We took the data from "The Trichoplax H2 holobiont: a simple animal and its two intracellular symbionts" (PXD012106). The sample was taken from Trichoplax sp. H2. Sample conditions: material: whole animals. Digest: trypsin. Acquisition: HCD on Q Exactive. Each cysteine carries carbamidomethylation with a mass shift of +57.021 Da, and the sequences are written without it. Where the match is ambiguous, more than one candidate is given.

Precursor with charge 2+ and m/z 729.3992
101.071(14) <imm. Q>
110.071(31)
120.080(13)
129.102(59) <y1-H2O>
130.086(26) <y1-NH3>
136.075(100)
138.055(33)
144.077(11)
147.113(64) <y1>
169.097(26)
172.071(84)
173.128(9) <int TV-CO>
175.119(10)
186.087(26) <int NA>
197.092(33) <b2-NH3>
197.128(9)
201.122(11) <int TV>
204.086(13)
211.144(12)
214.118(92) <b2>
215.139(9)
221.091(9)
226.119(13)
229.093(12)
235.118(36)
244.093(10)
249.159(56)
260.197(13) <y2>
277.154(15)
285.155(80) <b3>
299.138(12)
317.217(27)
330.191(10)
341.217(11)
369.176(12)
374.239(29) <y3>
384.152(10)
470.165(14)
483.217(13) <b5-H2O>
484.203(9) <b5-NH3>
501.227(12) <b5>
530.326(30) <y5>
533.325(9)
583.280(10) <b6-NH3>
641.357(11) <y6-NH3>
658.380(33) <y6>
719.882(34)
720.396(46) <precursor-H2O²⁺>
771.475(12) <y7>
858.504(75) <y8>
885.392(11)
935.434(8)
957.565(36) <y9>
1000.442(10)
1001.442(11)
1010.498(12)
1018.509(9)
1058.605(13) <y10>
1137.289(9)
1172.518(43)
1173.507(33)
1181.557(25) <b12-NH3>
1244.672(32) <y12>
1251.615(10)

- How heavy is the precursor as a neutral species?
  In daltons, 1456.784, from (m/z − 1.00728) × 2.

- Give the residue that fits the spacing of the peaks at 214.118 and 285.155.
  gap=71.037; residue=alanine (A); residue mass=71.037

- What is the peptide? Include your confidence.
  {"VNADTVSIQGVNIK": "very high"}

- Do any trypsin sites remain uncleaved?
  Zero missed sites.